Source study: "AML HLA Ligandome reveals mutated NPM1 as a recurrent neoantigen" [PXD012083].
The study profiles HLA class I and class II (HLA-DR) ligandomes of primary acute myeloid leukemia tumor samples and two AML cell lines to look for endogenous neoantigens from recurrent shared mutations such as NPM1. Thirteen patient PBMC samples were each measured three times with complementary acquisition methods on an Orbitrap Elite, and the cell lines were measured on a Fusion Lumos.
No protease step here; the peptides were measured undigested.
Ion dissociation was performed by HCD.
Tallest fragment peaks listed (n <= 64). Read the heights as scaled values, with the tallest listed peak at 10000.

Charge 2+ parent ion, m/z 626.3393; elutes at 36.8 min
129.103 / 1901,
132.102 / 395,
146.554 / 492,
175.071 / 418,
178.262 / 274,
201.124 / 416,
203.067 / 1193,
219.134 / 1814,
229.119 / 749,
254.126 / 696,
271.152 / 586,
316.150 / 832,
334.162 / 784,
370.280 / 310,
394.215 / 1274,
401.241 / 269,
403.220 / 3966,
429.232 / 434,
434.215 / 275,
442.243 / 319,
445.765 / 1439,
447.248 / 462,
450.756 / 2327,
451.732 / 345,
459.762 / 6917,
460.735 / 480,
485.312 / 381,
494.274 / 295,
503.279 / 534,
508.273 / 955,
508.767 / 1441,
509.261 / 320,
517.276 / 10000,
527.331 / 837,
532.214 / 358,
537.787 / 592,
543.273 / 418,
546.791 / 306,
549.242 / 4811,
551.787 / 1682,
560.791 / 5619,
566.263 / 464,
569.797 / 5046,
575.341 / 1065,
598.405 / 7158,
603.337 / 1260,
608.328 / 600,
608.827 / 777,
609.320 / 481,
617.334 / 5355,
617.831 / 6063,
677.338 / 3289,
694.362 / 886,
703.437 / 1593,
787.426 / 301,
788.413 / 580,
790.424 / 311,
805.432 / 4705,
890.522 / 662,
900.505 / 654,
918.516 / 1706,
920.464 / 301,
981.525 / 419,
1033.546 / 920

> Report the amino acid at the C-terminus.
Residue: leucine or isoleucine (L/I).

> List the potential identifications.
1) NRYDKKIDSL (prob. 0.99)

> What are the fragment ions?
* 132.102 = y1
* 175.071 = internal DS-CO
* 201.124 = y2-H2O
* 203.067 = internal DS
* 219.134 = y2
* 229.119 = internal ID
* 254.126 = b2-NH3
* 271.152 = b2
* 316.150 = y3-H2O
* 334.162 = y3
* 370.280 = internal KKI
* 394.215 = b6-H2O 2+
* 403.220 = b6 2+
* 429.232 = y4-H2O
* 434.215 = b3
* 447.248 = y4
* 450.756 = b7-H2O 2+
* 459.762 = b7 2+
* 485.312 = internal DKKI
* 508.273 = b8-H2O 2+
* 508.767 = b8-NH3 2+
* 517.276 = b8 2+
* 532.214 = b4-NH3
* 549.242 = b4
* 551.787 = b9-H2O 2+
* 560.791 = b9 2+
* 575.341 = y5
* 617.334 = prec-H2O 2+
* 617.831 = prec-NH3 2+
* 677.338 = b5
* 703.437 = y6
* 787.426 = b6-H2O
* 788.413 = b6-NH3
* 805.432 = b6
* 890.522 = a7
* 900.505 = b7-H2O
* 918.516 = b7
* 981.525 = y8
* 1033.546 = b8